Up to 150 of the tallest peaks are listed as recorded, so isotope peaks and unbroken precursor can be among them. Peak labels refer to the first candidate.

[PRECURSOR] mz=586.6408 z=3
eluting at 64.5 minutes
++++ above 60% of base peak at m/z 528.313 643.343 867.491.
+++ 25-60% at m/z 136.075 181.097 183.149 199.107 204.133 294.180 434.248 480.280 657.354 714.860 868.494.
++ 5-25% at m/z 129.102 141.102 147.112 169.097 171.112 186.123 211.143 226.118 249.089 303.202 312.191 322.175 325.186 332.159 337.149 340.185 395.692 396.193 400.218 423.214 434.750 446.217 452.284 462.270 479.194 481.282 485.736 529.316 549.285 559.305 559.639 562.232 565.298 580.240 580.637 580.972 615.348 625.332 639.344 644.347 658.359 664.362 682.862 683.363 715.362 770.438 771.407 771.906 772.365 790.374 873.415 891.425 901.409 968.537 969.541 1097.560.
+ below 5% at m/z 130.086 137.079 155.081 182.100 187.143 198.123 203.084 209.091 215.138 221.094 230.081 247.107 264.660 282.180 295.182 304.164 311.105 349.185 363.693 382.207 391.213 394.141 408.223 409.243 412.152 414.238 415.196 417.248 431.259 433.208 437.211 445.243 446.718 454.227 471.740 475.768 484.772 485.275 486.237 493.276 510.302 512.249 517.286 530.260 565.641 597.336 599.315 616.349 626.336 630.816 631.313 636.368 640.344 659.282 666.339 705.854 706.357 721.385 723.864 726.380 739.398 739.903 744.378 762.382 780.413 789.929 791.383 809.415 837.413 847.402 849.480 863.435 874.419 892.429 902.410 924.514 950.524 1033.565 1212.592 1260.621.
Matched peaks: 147.11 y1 +K, 204.13 y2 +G, 303.20 y3 +V, 431.26 y4 +Q, 528.31 y5 +P, 264.66 y5^2, 657.35 y6 +E, 770.44 y7 +I, 867.49 y8 +P, 434.25 y8^2, 968.54 y9 +T, 484.77 y9^2, 723.86 y13^2, 780.41 y14^2 +L, 199.11 b2 +PT, 312.19 b3 +L, 409.24 b4 +P, 480.28 b5 +A, 643.34 b6 +Y, 790.37 b7 +M[Oxidation], 891.43 b8 +T, 129.10 y1-H2O, 130.09 y1-NH3, 186.12 y2-H2O, 639.34 y6-H2O, 849.48 y8-H2O, 950.52 y9-H2O, 475.77 y9-H2O^2, 1097.56 y10-H2O, 549.29 y10-H2O^2, 1260.62 y11-H2O, 630.82 y11-H2O^2, 631.31 y11-NH3^2, 666.34 y12-H2O^2, 714.86 y13-H2O^2, 771.41 y14-H2O^2, 181.10 b2-H2O, 294.18 b3-H2O, 462.27 b5-H2O, 625.33 b6-H2O, 726.38 b7-CH4SO, 772.37 b7-H2O, 873.42 b8-H2O, 1212.59 b11-H2O, 171.11 a2, 452.28 a5, 615.35 a6, 762.38 a7, 863.44 a8, 580.64 prec-H2O^3, 141.10 int(PA-CO), 169.10 int(PA), 183.15 int(LP-CO), 187.14 int(TL-CO), 198.12 int(PQ-CO), 211.14 int(LP), 215.14 int(TL), 221.09 int(M[Oxidation]T-CO), 226.12 int(PQ), 249.09 int(M[Oxidation]T), 282.18 int(LPA), 311.11 int(YM[Oxidation]), 322.18 int(PIE-H2O), 325.19 int(PQV), 332.16 int(PAY), 340.19 int(PIE), 382.21 int(PQVG), 394.14 int(YM[Oxidation]T-H2O), 412.15 int(YM[Oxidation]T), 445.24 int(LPAY), 454.23 int(EPQV), 479.19 int(PAYM[Oxidation]), 565.30 int(PIEPQ), 580.24 int(PAYM[Oxidation]T), 664.36 int(PIEPQV), 136.08 imm. Y, 137.08 imm. Y iso1, 182.10 b2-H2O iso1, 295.18 b3-H2O iso1, 434.75 y8^2 iso1, 481.28 b5 iso1, 485.28 y9^2 iso1, 529.32 y5 iso1, 580.97 prec-H2O^3 iso1, 616.35 a6 iso1, 626.34 b6-H2O iso1, 640.34 y6-H2O iso1, 644.35 b6 iso1, 658.36 y6 iso1, 715.36 y13-H2O^2 iso1, 771.91 y14-H2O^2 iso1, 791.38 b7 iso1, 868.49 y8 iso1, 874.42 b8-H2O iso1, 892.43 b8 iso1, 969.54 y9 iso1
Possible peptides:
#1 PTLPAYM[Oxidation]TPIEPQVGK (confident, 99%)
Elemental formula: C80H128N18O24S; Calculated mass: 1756.9070 Da; Precursor mass error: -3.6 ppm; Share of listed intensity explained: 84%; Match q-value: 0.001; Taxon: Nitrososphaera viennensis; Neutral mass: 1756.901 Da; Order not shown by the fragments: P1-T2

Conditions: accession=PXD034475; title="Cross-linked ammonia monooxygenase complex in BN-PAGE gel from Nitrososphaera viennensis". Biological source: Nitrososphaera viennensis EN76. enzyme=trypsin. The instrument in this experiment was Q Exactive HF; ions were fragmented by HCD.